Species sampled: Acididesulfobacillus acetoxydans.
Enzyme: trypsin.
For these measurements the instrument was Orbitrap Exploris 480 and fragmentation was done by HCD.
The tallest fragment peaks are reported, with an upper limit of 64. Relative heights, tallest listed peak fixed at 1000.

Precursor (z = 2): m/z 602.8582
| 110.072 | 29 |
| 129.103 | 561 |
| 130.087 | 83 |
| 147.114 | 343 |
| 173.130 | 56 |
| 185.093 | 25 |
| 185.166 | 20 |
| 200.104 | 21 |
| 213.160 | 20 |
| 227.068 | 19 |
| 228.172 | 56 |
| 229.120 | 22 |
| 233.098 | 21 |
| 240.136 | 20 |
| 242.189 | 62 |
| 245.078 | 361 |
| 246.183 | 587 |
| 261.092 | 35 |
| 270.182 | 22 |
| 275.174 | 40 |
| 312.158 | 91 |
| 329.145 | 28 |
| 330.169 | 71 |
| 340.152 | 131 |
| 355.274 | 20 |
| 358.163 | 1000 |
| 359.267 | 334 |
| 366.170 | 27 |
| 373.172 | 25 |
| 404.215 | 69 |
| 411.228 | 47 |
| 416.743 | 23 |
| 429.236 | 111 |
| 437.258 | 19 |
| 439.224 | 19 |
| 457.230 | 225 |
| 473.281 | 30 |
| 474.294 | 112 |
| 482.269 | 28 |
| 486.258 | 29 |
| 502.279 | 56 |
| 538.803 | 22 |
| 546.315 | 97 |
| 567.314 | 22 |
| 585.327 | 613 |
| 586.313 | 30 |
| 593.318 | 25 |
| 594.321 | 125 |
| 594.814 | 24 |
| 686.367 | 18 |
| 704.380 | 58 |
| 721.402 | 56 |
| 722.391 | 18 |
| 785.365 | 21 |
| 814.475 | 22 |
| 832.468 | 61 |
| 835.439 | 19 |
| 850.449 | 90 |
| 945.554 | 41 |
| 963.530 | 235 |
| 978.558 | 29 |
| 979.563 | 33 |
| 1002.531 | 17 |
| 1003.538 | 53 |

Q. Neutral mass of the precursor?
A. Evaluating 2 × (m/z − 1.00728) gives 1203.702 Da.

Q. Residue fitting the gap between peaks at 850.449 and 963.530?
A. Measured gap 113.081 versus residue mass 113.084: a match to leucine or isoleucine (L/I).

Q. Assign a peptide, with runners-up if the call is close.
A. IKLESSRPFK
P(correct): 0.99

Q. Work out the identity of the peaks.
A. 129.103 is y1-H2O, 130.087 is y1-NH3, 147.114 is y1, 242.189 is b2, 355.274 is b3, 482.269 is y8++, 546.315 is y9++, 704.380 is y6-NH3, 721.402 is y6, 814.475 is b7, 850.449 is y7, 963.530 is y8

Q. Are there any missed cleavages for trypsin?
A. The number of missed sites is 1: after K2.

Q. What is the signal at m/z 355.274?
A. The m/z 355.274 peak is b3, meaning the first 3 residues (IKL), charge 1+.

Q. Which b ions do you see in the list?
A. b2, b3 and b7.

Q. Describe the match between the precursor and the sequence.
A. The calculated m/z equals 602.8561; accordingly, the error equals +3.6 ppm.